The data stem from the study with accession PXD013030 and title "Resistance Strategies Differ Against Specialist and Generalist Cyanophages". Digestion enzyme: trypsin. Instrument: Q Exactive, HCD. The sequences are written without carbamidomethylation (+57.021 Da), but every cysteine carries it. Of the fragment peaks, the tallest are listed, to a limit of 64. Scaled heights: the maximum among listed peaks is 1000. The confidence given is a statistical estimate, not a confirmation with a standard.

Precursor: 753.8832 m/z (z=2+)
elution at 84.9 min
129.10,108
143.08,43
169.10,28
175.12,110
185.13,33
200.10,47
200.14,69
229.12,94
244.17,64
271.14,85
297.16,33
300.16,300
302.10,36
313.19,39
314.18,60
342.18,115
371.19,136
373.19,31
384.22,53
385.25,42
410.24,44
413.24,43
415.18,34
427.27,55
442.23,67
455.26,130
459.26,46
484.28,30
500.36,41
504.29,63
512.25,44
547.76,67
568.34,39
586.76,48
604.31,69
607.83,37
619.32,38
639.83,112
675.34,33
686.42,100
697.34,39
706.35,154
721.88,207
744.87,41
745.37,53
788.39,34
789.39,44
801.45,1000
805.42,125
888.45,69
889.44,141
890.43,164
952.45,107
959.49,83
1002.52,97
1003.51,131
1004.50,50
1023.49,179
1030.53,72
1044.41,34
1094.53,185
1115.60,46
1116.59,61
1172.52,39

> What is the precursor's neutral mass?
A neutral mass of 1505.752 Da follows from (m/z − 1.00728) × 2.

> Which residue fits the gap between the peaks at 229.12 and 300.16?
The spacing comes out at 71.04. That corresponds to alanine (A), residue mass 71.04.

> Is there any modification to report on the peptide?
Yes, the peptide bears oxidation on M7.

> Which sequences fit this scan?
IDALAAM[+15.9949]VSDSNKR
Probability correct: 99%

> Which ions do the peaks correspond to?
175.12 -> y1 | 229.12 -> b2 | 300.16 -> b3 | 371.19 -> int. DALA | 385.25 -> a4 | 413.24 -> b4 | 484.28 -> b5 | 504.29 -> y4 | 512.25 -> y9²⁺ | 547.76 -> y10²⁺ | 604.31 -> y11²⁺ | 607.83 -> y12-CH4SO²⁺ | 619.32 -> y5 | 639.83 -> y12²⁺ | 697.34 -> y13²⁺ | 706.35 -> y6 | 721.88 -> prec-CH4SO²⁺ | 745.37 -> prec-NH3²⁺ | 788.39 -> y7-NH3 | 805.42 -> y7 | 888.45 -> b9 | 952.45 -> y8 | 959.49 -> y9-CH4SO | 1023.49 -> y9 | 1030.53 -> y10-CH4SO | 1094.53 -> y10

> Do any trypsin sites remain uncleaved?
1, after K13.